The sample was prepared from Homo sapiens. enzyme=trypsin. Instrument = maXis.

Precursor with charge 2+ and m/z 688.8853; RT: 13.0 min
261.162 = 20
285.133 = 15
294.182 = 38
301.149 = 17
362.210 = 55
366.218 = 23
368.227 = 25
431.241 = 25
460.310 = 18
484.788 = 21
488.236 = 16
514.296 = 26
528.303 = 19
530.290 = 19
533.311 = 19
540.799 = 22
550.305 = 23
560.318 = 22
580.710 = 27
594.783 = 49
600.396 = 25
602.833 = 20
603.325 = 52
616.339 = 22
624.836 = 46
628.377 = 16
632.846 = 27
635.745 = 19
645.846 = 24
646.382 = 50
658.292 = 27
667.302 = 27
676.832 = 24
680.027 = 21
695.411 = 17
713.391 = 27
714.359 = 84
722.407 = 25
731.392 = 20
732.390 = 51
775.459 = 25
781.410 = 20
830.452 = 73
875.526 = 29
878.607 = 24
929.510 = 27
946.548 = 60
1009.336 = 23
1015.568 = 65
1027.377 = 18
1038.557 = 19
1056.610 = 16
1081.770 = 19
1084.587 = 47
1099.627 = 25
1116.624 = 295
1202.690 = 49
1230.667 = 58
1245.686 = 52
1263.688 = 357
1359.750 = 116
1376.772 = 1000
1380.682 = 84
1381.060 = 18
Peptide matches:
- IFTK[Carbamidomethyl]VQTAHFK | probable, 90%
PTMs: carbamidomethylation on K4 | Elemental formula: C65H101N17O16 | Matched intensity: 67% | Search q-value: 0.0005 | From protein: Complement component C8 alpha chain (C8A, P07357) | Taxon: Homo sapiens | Precursor neutral mass: 1375.756 Da | Residues whose order the peaks leave open: T7-A8
Labelled peaks: 1376.77 is p, 1263.69 is y10, 1116.62 is y9, 714.36 is y6-NH3, 830.45 is y7, 1015.57 is y8, 946.55 is b8, 1230.67 is b10, 362.21 is b3, 1245.69 is y10-H2O, 603.33 is y5, 646.38 is b5, 294.18 is y2, 929.51 is b8-NH3, 514.30 is TK[Carbamidomethyl]VQ internal, 431.24 is y3, 550.31 is y9-NH3++, 731.39 is y6, 261.16 is b2, 530.29 is b4-NH3, 533.31 is FTK[Carbamidomethyl]V internal, 301.15 is QTA internal, 628.38 is b5-H2O